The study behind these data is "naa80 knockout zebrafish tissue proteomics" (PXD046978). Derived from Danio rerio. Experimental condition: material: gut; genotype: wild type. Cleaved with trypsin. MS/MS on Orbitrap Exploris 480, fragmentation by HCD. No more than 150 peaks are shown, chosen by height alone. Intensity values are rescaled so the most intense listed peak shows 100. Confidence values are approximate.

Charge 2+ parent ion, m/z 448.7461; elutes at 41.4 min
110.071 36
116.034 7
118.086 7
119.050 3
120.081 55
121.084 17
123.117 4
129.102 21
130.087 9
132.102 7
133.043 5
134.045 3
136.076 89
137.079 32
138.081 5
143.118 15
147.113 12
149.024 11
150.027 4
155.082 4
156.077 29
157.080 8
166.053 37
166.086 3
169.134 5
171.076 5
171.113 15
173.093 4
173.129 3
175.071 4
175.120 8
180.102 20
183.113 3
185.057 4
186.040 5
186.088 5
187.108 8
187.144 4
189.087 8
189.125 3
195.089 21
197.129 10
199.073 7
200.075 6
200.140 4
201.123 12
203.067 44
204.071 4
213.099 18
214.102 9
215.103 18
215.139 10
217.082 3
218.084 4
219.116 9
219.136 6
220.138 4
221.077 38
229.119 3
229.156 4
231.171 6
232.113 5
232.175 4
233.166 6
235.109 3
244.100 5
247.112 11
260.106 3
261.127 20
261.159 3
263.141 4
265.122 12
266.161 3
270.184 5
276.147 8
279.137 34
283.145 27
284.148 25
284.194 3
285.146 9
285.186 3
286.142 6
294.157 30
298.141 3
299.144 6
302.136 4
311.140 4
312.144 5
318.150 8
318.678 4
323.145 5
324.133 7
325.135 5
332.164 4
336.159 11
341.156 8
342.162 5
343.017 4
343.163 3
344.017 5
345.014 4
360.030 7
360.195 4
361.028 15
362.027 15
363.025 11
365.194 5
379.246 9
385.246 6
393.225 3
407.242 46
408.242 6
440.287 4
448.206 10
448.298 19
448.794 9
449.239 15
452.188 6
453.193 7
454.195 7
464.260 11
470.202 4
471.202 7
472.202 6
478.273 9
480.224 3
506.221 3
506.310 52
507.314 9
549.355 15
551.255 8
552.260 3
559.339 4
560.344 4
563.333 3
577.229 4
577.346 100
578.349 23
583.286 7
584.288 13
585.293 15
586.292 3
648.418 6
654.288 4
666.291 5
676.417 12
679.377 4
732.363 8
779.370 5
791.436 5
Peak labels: y2 +DS = 221.077; b2 +HG = 195.089; b3 +V = 294.157; b4 +I = 407.242; b5 +V = 506.310; b6 +A = 577.346; b7 +V = 676.417; b8 +D = 791.436; y2-H2O = 203.067; y3-H2O = 302.136; b3-H2O = 276.147; b6-H2O = 559.339; a3 = 266.161; a4 = 379.246; a6 = 549.355; a7 = 648.418; int. GVI = 270.184; int. AVD = 286.142; imm H = 110.071; y2-H2O 13C = 204.071; b4 13C = 408.242; b5 13C = 507.314; b6 13C = 578.349
Leading candidate: HGVIVAVDS [99%]
Calculated mass: 895.4763 Da
Bond coverage: 7 of 8
Termini: one end was not made by the enzyme
Order taken from the database: H1-G2